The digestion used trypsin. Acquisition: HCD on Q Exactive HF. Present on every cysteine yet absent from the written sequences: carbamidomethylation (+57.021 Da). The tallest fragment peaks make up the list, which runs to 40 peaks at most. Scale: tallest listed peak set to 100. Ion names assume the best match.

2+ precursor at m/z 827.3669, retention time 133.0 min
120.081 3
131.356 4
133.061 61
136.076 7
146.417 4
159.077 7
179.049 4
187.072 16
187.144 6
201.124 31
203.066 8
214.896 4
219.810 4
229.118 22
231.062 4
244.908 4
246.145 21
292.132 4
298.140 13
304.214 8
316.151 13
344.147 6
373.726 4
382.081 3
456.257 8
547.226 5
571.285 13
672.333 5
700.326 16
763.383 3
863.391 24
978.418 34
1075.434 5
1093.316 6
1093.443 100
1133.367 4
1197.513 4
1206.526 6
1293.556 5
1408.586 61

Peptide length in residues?
The peptide has 14 residues.

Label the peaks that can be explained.
133.061 [y1], 246.145 [y2], 187.072 [b2], 456.257 [b4], 571.285 [b5], 700.326 [b6], 863.391 [b7], 978.418 [b8], 1093.443 [b9], 547.226 [b9²⁺], 1206.526 [b10], 1293.556 [b11], 1408.586 [b12], 229.118 [y2-NH3], 344.147 [y3-NH3], 1075.434 [b9-H2O], 159.077 [a2], 672.333 [a6], 201.124 [int LS], 203.066 [int SD], 231.062 [int DD], 298.140 [int DLS-H2O], 316.151 [int DLS], 136.076 [immonium Y]

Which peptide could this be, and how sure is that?
#1 DALRDEYDDLSDLN [high]

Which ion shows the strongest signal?
Ion: b9. m/z: 1093.443. Corresponds to the first 9 residues (DALRDEYDD), charge 1+.